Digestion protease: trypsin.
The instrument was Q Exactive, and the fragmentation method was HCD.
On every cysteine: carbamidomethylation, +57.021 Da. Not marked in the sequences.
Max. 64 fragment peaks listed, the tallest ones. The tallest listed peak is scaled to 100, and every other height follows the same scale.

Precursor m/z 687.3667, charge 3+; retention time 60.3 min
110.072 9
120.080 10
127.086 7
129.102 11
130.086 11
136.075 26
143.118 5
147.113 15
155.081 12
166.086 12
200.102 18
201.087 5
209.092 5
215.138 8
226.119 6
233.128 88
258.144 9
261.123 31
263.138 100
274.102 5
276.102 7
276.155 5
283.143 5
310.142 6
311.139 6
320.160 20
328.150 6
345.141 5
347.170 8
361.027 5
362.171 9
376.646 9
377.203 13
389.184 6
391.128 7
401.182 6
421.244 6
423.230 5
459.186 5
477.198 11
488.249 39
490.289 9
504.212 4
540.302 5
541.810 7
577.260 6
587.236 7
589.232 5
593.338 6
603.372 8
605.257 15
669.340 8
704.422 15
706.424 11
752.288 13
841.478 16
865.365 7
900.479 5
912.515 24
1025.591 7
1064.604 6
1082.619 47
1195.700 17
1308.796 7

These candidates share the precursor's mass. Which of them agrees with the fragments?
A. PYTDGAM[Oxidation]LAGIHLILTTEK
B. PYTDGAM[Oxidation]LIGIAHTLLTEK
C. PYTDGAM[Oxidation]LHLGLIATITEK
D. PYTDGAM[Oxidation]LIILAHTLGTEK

Answer: B, PYTDGAM[Oxidation]LIGIAHTLLTEK. Count the b and y ions that match: 13 for A, 21 for B, 13 for C and 14 for D.

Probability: 99%
Annotated peaks:
147.113,y1
276.155,y2
377.203,y3
490.289,y4
603.372,y5
704.422,y6
841.478,y7
421.244,y7^2
912.515,y8
1025.591,y9
1082.619,y10
541.810,y10^2
1195.700,y11
1308.796,y12
900.479,y17^2
261.123,b2
362.171,b3
477.198,b4
605.257,b6
752.288,b7
865.365,b8
129.102,y1-H2O
130.086,y1-NH3
258.144,y2-H2O
1064.604,y10-H2O
459.186,b4-H2O
233.128,a2
577.260,a6
215.138,TL internal
274.102,TDG internal
276.102,GAM[Oxidation] internal
345.141,TDGA internal
389.184,GAM[Oxidation]L internal
391.128,DGAM[Oxidation] internal
110.072,H immonium
136.075,Y immonium